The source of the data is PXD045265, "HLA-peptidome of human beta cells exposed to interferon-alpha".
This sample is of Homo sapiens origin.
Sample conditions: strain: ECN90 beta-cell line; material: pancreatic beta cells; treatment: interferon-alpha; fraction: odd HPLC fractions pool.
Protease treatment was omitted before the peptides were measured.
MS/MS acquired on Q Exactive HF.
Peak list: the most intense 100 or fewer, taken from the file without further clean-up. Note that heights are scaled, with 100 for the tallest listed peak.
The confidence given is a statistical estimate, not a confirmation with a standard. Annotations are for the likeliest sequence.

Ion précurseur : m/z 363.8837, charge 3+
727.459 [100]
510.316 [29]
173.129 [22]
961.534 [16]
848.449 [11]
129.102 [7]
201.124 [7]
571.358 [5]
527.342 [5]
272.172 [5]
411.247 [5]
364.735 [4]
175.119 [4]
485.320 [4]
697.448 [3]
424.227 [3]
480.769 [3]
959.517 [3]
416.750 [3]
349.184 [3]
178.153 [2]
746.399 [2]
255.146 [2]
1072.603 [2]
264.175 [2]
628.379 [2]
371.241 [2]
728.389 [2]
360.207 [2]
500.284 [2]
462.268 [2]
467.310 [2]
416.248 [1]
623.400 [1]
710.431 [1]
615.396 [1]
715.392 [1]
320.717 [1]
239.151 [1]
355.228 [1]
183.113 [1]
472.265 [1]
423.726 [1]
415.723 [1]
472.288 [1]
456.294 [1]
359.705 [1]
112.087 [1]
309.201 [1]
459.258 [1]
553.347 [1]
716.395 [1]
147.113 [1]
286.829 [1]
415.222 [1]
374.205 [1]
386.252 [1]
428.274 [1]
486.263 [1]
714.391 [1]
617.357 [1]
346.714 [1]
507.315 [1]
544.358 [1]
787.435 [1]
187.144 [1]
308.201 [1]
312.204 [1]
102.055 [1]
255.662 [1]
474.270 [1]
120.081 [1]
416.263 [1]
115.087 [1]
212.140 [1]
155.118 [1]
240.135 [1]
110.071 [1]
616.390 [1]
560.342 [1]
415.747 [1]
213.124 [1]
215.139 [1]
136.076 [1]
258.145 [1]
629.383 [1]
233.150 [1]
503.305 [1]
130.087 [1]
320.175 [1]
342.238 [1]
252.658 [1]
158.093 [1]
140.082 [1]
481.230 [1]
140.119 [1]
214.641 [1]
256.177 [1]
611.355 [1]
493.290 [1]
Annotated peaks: y1 175.119, y7 2+ 416.750, y3 349.184, b5 628.379, b3 371.241, y6 2+ 360.207, b4 500.284, y4 462.268, a4 472.288, imm R-NH3 112.087, imm E 102.055, b5 isotope 629.383, y1-NH3 158.093, b5-NH3 611.355
Likeliest peptide: RTLEKISSR
Estimated probability: 90%
Matched intensity: 7%
Cleavages seen: 6 of 8
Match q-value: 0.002
From protein: Intraflagellar transport protein 57 homolog (IFT57, Q9NWB7)
Neutral mass: 1088.629 Da